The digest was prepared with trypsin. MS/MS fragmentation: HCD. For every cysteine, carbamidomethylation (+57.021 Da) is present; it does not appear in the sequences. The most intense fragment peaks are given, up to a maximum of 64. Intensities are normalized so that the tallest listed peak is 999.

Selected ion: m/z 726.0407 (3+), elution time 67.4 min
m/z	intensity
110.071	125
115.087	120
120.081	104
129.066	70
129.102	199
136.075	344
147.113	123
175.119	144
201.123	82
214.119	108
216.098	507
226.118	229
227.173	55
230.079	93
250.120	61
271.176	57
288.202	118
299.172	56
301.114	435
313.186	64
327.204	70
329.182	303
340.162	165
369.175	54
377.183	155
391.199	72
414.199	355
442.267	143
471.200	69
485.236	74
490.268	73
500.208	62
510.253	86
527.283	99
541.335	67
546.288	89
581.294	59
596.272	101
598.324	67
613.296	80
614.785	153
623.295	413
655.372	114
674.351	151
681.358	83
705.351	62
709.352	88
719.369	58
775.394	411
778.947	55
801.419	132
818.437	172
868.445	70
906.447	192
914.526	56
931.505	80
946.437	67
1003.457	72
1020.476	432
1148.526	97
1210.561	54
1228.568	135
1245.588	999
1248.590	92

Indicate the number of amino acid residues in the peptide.
The peptide is 18 residues long.

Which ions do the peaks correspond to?
1245.588 = y10+, 216.098 = b2+, 1020.476 = y8+, 623.295 = y10++, 775.394 = y6+, 136.075 = immonium Y, 329.182 = b3+, 226.118 = internal PQ, 818.437 = b7+, 340.162 = internal PQN, 377.183 = internal VNY, 614.785 = y10-NH3++, 674.351 = y5+, 175.119 = y1+, 442.267 = b4+, 1228.568 = y10-NH3+, 801.419 = b7-NH3+, 288.202 = y2+, 655.372 = b6+, 214.119 = internal VN, 1148.526 = y9+, 546.288 = y4+, 490.268 = internal IVNY, 1003.457 = y8-NH3+, 391.199 = internal NYL, 327.204 = internal IVN, 471.200 = internal PQNM, 541.335 = b5+, 271.176 = y2-NH3+, 227.173 = internal LI

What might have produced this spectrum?
TNLIVNYLPQNMTQEELR (0.99)

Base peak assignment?
That's y10+ at m/z 1245.588, in other words the last 10 residues (PQNMTQEELR), charge 1+.

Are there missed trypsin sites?
None were missed.